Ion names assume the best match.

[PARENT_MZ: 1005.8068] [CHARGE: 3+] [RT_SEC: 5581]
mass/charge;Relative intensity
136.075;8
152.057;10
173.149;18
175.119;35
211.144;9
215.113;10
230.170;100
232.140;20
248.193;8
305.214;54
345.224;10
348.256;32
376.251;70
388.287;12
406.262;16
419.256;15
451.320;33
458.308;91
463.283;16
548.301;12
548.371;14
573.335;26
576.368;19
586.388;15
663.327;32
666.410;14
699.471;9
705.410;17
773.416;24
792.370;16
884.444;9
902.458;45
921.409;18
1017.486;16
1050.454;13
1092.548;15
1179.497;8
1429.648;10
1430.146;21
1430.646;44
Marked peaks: y1 at 175.119 | y2 at 232.140 | y3 at 345.224 | y4 at 458.308 | y5 at 573.335 | y7 at 773.416 | y8 at 902.458 | y9 at 1017.486 | b1 at 419.256 | b2 at 548.301 | b3 at 663.327 | b4 at 792.370 | b5 at 921.409 | b6 at 1050.454 | b7 at 1179.497 | y2-NH3 at 215.113 | y8-H2O at 884.444 | tag ion at 305.214
Ranking:
1. [TMTpro]-NEDEEEEEEEK[TMTpro]DEAEDLLGR - 99%
Calculated mass: 3014.3973 Da
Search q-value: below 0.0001
Protein: FACT complex subunit SPT16 (SUPT16H, Q9Y5B9)
Residues: 434-453
Taxon: Homo sapiens
Order not shown by the fragments: E8-K11, A14-E15

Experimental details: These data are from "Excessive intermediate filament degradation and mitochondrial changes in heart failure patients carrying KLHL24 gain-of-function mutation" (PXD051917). The sample under study is from Homo sapiens. The study asks how a gain-of-function mutation in the ubiquitin ligase adaptor KLHL24 causes heart failure. It compares patient-derived induced pluripotent stem cell cardiomyocytes carrying the mutation with gene-repaired isogenic controls by TMT proteomics, and patient left ventricle tissue with control tissue by label-free proteomics. Protease: trypsin. Fragmentation by HCD; spectra measured on Orbitrap Exploris 480.